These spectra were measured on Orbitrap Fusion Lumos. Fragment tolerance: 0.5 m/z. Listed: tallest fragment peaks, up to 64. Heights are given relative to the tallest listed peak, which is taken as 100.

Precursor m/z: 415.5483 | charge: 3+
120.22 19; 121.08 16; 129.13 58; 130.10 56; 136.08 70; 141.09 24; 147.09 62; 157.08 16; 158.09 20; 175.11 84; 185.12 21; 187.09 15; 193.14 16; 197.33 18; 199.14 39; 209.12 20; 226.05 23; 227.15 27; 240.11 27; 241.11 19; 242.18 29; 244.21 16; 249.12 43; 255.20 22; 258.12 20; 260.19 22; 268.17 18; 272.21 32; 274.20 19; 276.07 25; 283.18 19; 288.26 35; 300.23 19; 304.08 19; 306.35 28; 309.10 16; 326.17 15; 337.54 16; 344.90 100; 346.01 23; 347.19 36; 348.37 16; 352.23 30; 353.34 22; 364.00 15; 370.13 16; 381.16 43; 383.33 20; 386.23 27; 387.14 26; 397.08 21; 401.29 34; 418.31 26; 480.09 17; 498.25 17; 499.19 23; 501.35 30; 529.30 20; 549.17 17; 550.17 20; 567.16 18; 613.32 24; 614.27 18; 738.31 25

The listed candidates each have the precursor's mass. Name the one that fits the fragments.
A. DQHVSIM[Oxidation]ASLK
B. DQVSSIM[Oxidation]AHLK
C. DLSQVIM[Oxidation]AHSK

Candidate A: DQHVSIM[Oxidation]ASLK. The matched b and y ions number 13 for A, 7 for B and 3 for C.

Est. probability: 0.99
Annotated peaks: 147.09: y1; 129.13: y1-H2O; 381.16: b3; 347.19: y3; 501.35: y9(2+); 242.18: y2-H2O; 418.31: y4; 226.05: b2-H2O; 260.19: y2; 383.33: y7(2+); 283.18: y5(2+); 567.16: b5; 480.09: b4; 244.21: b2